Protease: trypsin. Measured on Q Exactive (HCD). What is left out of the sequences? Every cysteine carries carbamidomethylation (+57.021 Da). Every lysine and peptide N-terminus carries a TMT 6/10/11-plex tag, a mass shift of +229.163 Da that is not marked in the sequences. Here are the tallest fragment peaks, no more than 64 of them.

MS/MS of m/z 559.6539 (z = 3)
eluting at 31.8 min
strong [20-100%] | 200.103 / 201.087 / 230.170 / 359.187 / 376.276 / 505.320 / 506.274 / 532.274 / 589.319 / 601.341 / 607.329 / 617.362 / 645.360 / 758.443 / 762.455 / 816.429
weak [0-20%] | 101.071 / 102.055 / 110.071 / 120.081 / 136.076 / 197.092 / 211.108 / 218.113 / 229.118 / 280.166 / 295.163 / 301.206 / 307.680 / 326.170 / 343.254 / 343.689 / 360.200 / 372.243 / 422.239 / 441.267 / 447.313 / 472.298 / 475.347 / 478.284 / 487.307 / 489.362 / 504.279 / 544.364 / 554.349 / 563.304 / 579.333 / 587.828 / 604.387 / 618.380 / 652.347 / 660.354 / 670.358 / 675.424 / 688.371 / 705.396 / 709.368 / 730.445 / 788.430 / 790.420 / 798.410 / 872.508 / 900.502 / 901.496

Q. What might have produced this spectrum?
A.
1. ELESQVSGLEK [99%]

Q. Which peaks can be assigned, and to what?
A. 376.276 -> y1, 505.320 -> y2, 675.424 -> y4, 762.455 -> y5, 472.298 -> b2, 601.341 -> b3, 688.371 -> b4, 816.429 -> b5, 487.307 -> y2-H2O, 670.358 -> b4-H2O, 788.430 -> a5, 101.071 -> imm. Q, 102.055 -> imm. E, 230.170 -> tag ion